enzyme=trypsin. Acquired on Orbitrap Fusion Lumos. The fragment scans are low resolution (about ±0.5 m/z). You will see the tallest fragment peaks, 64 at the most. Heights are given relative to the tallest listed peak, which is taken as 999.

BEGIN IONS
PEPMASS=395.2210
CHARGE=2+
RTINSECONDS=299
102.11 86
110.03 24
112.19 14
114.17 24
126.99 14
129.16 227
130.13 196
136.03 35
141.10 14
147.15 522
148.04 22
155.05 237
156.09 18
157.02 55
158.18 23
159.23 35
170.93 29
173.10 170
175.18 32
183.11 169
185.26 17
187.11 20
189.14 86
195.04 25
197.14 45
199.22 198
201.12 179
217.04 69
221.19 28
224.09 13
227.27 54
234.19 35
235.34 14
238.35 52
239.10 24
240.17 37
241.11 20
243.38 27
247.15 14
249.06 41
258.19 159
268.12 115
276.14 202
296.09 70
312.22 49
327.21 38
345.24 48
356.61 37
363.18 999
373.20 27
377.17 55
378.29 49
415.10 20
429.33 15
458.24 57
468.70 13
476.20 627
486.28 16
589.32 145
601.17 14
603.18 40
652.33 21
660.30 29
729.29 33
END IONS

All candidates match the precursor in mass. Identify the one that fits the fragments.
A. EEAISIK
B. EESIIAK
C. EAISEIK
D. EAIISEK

It's D: EAIISEK.

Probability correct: 99%
Peak annotations:
363.18 → y3
476.20 → y4
147.15 → y1
129.16 → y1-H2O
276.14 → y2
201.12 → b2
173.10 → a2
183.11 → b2-H2O
258.19 → y2-H2O
589.32 → y5
102.11 → a1
296.09 → b3-H2O
458.24 → y4-H2O
345.24 → y3-H2O
660.30 → y6